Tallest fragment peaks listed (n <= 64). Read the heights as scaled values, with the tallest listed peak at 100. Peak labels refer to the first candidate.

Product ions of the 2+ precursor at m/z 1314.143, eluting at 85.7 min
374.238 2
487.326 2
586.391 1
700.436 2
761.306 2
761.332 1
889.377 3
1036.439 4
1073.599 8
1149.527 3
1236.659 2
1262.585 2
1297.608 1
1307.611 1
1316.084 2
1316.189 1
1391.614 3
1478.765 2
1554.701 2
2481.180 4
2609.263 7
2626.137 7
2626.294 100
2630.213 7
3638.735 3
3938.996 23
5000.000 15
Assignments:
y3	374.238
y4	487.326
y5	586.391
y6	700.436
y9	1073.599
y10	1236.659
y12	1478.765
b6	761.306
b7	889.377
b8	1036.439
b9	1149.527
b11	1391.614
b12	1554.701
b20	2481.180
Matches:
#1 LC[+57.0215]EETQQFINQYPFENVINIK, 99%
Molecular formula: C118H179N29O37S; Calculated mass: 2626.2737 Da; Matched intensity: 19%; Bond coverage: 11 of 20; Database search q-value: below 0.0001; Measured neutral mass: 2626.271 Da; Order not shown by the fragments: L1-Q6, N10-Q11, P13-E15, N19-I20

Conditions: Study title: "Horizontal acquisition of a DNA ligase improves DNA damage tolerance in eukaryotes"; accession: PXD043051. Sampled organism(s): Adineta vaga. Digested with trypsin. Acquired on timsTOF Pro.